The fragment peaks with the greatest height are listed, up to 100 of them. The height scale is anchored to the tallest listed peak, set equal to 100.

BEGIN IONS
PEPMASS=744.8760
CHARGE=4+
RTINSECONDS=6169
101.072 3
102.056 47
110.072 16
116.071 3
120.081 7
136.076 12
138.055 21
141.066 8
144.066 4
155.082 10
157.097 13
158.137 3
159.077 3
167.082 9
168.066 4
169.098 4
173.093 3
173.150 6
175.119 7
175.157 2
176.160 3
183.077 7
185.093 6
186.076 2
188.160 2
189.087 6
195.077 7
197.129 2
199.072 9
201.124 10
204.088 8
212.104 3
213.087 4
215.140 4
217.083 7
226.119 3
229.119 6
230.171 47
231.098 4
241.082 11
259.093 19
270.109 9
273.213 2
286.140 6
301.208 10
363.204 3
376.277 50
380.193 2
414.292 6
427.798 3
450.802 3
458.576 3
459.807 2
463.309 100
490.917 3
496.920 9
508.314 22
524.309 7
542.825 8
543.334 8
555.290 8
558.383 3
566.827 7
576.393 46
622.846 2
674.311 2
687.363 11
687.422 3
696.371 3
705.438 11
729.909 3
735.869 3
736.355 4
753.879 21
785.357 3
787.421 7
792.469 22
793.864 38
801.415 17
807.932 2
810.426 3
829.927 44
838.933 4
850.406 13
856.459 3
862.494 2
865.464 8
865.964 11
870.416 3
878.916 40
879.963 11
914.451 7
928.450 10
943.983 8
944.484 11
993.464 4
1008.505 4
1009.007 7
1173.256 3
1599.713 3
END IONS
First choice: [TMT6plex]-AIEK[TMT6plex]DS[Phospho]C[Carbamidomethyl]EDIGVEEASELSK[TMT6plex] [0.99]
PTMs: a TMT 6/10/11-plex tag on the N-terminus, a TMT 6/10/11-plex tag on K4, phosphorylation on S6, carbamidomethylation on C7 and a TMT 6/10/11-plex tag on K20
Formula: C114[13C]12H210N26[15N]3O48PS
Monoisotopic mass: 2975.4655 Da
Explained intensity: 69%
Cleavages seen: 15 of 19
From protein: Adenylate cyclase type 9 (Adcy9, P51830)
Location: 1327-1346
Observed mass: 2975.475 Da
Fragment matches: E immonium (102.056), int(AS-H2O) (141.066), int(GV) (157.097), int(AS) (159.077), int(SE-CO) (189.087), int(SE-H2O) (199.072), int(LS) (201.124), int(SE) (217.083), int(DI) (229.119), whole tag (230.171), int(EE-CO) (231.098), int(EE-H2O) (241.082), int(EE) (259.093), a_1 (273.213), int(DIG) (286.140), b_1 (301.208), y_1 (376.277), b_2 (414.292), b_4++ (450.802), y_2 (463.309), b_5++ (508.314), b_6-H3PO4++ (542.825), b_3 (543.334), y_3-H2O (558.383), y_3 (576.393), b_7-H3PO4++ (622.846), b_8-H3PO4++ (687.363), y_4-H2O (687.422), y_4 (705.438), b_8++ (736.355), b_9-NH3++ (785.357), y_5 (792.469), b_9++ (793.864), b_10-H3PO4++ (801.415), b_11-H3PO4++ (829.927), b_10++ (850.406), b_11++ (878.916), b_12++ (928.450), b_13-H3PO4++ (943.983), b_13-H3PO4++ isotope (944.484), b_14-H3PO4++ (1008.505), b_14-H3PO4++ isotope (1009.007)

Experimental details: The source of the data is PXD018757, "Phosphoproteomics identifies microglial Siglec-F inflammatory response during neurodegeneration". organism=Mus musculus. Recorded for this sample: method: TMT labelled, phosphopeptide enrichment, LC-MS/MS. The protease here was trypsin. The peptide ions were fragmented by HCD.